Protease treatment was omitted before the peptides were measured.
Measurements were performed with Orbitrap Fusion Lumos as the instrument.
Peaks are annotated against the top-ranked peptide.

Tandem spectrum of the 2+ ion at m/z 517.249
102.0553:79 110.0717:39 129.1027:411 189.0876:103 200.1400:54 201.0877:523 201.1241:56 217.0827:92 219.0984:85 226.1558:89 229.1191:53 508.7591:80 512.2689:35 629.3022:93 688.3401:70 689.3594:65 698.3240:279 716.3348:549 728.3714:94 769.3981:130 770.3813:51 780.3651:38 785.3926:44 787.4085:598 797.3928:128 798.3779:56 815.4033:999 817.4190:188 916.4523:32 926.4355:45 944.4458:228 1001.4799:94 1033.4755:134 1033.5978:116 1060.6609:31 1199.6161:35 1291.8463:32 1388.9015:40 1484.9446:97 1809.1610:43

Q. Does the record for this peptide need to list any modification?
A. No.

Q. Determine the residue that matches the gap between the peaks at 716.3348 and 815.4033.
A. The residue matching the gap of 99.0685 is valine (V), residue mass 99.0684.

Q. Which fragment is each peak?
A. y2 +EA 219.0984, y6 689.3594, y7 +Q 817.4190, b2 +SE 217.0827, b5 +QRQ 629.3022, b6 +S 716.3348, b7 +V 815.4033, b8 +E 944.4458, y2-H2O 201.0877, b6-H2O 698.3240, b7-H2O 797.3928, b7-NH3 798.3779, b8-H2O 926.4355, a2 189.0876, a6 688.3401, a7 787.4085, a8 916.4523, internal-VE-CO 201.1241, internal-VE 229.1191, immonium E 102.0553

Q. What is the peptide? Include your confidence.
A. SEQRQSVEA [99%]

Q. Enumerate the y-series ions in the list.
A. y2, y6 and y7.

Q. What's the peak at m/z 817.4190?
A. The signal at m/z 817.4190 is annotated y7: the last 7 residues (QRQSVEA), charge 1+.

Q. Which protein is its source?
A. DDB1- and CUL4-associated factor 6 (DCAF6, Q58WW2), residues 442 to 450.

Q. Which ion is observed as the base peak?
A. It is b7 at m/z 815.4033: the first 7 residues (SEQRQSV), charge 1+.